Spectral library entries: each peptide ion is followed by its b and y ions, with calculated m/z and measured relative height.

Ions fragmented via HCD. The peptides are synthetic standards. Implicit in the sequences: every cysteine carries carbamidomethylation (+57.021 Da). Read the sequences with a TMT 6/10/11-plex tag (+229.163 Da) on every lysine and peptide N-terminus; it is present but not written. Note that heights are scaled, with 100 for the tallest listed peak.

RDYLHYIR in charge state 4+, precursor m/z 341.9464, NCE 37
mass=175.119, height=39.0 y1
mass=193.639, height=7.0 b1²⁺
mass=251.153, height=100.0 b2²⁺
mass=288.203, height=26.0 y2
mass=294.666, height=5.0 y4²⁺
mass=332.684, height=17.0 b3²⁺
mass=386.271, height=2.0 b1
mass=389.226, height=2.0 b4²⁺
mass=451.266, height=33.0 y3
mass=457.756, height=1.0 b5²⁺
mass=501.298, height=8.0 b2
mass=588.325, height=6.0 y4
mass=664.362, height=10.0 b3
mass=777.446, height=3.0 b4

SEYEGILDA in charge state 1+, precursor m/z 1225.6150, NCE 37
mass=205.082, height=1.0 y2
mass=317.202, height=38.0 b1
mass=446.245, height=88.0 b2
mass=609.308, height=38.0 b3
mass=738.351, height=61.0 b4
mass=795.372, height=100.0 b5
mass=908.456, height=24.0 b6
mass=1021.540, height=6.0 b7
mass=1136.567, height=11.0 b8

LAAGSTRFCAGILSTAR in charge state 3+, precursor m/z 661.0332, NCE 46
mass=175.119, height=100.0 y1
mass=246.156, height=15.0 y2
mass=343.254, height=58.0 b1
mass=347.204, height=6.0 y3
mass=414.291, height=65.0 b2
mass=434.236, height=16.0 y4
mass=443.769, height=5.0 b7²⁺
mass=485.328, height=43.0 b3
mass=542.350, height=39.0 b4
mass=547.320, height=16.0 y5
mass=597.319, height=4.0 b9²⁺
mass=629.382, height=21.0 b5
mass=632.837, height=7.0 b10²⁺
mass=660.404, height=4.0 y6
mass=661.348, height=19.0 b11²⁺
mass=717.425, height=18.0 y7
mass=730.430, height=9.0 b6
mass=788.462, height=15.0 y8
mass=948.493, height=11.0 y9
mass=1095.562, height=11.0 y10
mass=1251.663, height=5.0 y11